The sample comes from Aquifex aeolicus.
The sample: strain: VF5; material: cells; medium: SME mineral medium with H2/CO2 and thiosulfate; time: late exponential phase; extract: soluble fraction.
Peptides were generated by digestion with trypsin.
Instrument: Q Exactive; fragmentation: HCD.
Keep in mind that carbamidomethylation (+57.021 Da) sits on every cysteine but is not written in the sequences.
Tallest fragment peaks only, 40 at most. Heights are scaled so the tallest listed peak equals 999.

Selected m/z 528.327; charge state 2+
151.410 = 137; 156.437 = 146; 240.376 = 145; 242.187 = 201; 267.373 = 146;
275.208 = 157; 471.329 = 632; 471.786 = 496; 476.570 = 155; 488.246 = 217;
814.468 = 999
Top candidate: IKEVDPVKK
Posterior probability: 99%
Could also be: none in contention
Modifications: none; Chemical formula: C48H86N12O14; Calculated mass: 1054.6386 Da; Share of listed intensity explained: 72%; Bonds covered: 4 of 8; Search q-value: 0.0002; From protein: NAD(P)/FAD-dependent oxidoreductase (ENJ61_01370, A0A7C5Q7P8); Location: 265-273; Residues whose order the peaks leave open: E3-D5, P6-V7
Annotation: 242.187 b2+; 275.208 y2+; 471.329 y4+; 471.786 y8++; 814.468 y7+